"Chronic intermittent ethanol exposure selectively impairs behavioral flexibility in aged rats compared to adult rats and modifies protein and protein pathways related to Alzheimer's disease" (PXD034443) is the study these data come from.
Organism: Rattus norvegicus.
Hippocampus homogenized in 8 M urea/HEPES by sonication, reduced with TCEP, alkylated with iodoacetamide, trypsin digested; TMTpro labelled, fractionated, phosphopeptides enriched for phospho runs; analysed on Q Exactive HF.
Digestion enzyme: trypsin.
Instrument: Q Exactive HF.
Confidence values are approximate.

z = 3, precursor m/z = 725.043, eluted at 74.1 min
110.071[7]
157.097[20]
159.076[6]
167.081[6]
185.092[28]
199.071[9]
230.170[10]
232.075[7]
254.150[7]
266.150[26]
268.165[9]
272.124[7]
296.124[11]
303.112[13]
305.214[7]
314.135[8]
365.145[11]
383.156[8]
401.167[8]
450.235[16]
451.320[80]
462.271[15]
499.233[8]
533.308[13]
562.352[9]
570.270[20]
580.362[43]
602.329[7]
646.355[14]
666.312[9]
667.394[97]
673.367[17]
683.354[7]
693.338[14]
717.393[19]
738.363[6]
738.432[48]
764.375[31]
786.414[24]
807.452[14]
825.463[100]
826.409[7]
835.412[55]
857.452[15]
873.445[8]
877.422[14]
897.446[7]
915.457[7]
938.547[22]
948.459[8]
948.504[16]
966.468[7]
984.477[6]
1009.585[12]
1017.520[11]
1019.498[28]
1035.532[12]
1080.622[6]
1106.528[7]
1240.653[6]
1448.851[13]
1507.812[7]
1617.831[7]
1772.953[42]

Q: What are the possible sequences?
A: [Acetyl]-SSPSPPAPVAC[Carbamidomethyl]AAISASEK[TMTpro] [99%]

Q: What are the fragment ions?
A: {"825.463": "y5+", "667.394": "y3+", "451.320": "y1+", "738.432": "y4+", "580.362": "y2+", "1772.953": "y15+", "185.092": "SP internal", "266.150": "PPA internal", "938.547": "y6+", "157.097": "SP-CO internal", "570.270": "PVAC[Carbamidomethyl]AA internal", "450.235": "PSPPA internal", "462.271": "PPAPV internal", "807.452": "y5-H2O+", "303.112": "AC[Carbamidomethyl]A internal", "533.308": "PPAPVA internal", "1009.585": "y7+", "296.124": "b3-H2O+", "562.352": "y2-H2O+", "268.165": "APV internal", "666.312": "b7+", "199.071": "b2-H2O+", "401.167": "b4+", "499.233": "PVAC[Carbamidomethyl]A internal", "383.156": "b4-H2O+", "314.135": "b3+", "305.214": "whole tag", "272.124": "SPS internal", "1507.812": "y12+", "232.075": "AC[Carbamidomethyl] internal", "915.457": "b10-H2O+", "1080.622": "y8+", "159.076": "SA internal", "1240.653": "y9+", "167.081": "SP-H2O internal"}

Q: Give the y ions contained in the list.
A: y1, y2, y3, y4, y5, y6, y7, y8, y9, y12 and y15.

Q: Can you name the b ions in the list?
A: b3, b4 and b7.

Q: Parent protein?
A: Serine/threonine-protein phosphatase 2A 56 kDa regulatory subunit (Ppp2r5a, D3ZDI7), residues 2 to 20.